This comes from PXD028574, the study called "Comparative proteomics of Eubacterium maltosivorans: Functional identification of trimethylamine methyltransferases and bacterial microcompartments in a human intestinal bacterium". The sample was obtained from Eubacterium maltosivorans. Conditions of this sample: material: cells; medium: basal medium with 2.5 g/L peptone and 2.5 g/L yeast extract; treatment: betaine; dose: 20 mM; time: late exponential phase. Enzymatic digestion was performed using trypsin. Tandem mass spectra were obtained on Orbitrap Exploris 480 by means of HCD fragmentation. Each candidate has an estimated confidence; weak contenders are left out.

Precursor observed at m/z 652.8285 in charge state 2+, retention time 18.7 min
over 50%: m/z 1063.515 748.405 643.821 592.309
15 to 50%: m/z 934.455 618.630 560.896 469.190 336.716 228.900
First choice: QIEDAGVGMSGLK (fairly confident)
Modifications: none
Calculated monoisotopic mass: 1303.6442 Da
Mass error: -1.3 ppm
Cleavages seen: 4 of 12
Protein: Adenylosuccinate synthetase (purA, A0A4P9C7V0)
Residues: 85-97
Species: Eubacterium maltosivorans
Peak annotations: 592.31 y_6, 748.41 y_8, 934.46 y_10, 1063.52 y_11, 469.19 b_4-NH3, 643.82 precursor-H2O++